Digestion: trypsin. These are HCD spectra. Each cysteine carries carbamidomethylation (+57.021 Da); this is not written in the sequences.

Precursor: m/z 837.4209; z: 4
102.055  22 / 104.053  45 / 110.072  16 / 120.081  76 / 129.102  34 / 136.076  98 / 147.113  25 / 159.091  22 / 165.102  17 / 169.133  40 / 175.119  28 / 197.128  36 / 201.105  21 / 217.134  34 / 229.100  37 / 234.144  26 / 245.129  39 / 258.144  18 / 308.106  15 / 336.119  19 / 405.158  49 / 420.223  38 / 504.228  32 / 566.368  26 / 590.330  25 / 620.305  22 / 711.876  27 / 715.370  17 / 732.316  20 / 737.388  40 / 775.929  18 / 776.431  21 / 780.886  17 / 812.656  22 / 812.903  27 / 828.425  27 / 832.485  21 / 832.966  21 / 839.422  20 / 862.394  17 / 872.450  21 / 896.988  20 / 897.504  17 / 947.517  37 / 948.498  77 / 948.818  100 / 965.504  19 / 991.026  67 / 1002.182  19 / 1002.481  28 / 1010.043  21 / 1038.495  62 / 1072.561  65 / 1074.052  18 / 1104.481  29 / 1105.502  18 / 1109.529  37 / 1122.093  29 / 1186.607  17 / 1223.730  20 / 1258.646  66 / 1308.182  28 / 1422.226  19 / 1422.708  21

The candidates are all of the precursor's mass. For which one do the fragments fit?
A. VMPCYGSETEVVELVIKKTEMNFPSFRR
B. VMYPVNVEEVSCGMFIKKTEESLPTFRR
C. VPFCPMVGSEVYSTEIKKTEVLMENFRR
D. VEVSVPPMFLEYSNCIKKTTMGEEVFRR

The answer is C. Matched b and y ions stand at 1 for A, 1 for B, 22 for C and 2 for D.

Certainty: 98%
Fragment matches:
immonium Y: 136.076
y24+++: 948.498
immonium F: 120.081
y16++: 991.026
y21++: 1258.646
y17++: 1072.561
int(PFC): 405.158
immonium M: 104.053
a2: 169.133
int(PF): 245.129
int(PM): 229.100
y15++: 947.517
b2: 197.128
int(PF-CO): 217.134
b4: 504.228
b10: 1104.481
y18++: 1122.093
y1: 175.119
y22++: 1308.182
y27++++ iso1: 812.903
y11++: 711.876
immonium E: 102.055
y27++++: 812.656
y12++ iso1: 776.431
y13++: 832.485
y22+++: 872.450
int(PM-CO): 201.105
y14++: 896.988
y21+++: 839.422
b6: 732.316
y24++: 1422.226
y7: 965.504
y12++: 775.929
y17+++: 715.370
y19++: 1186.607
int(FC): 308.106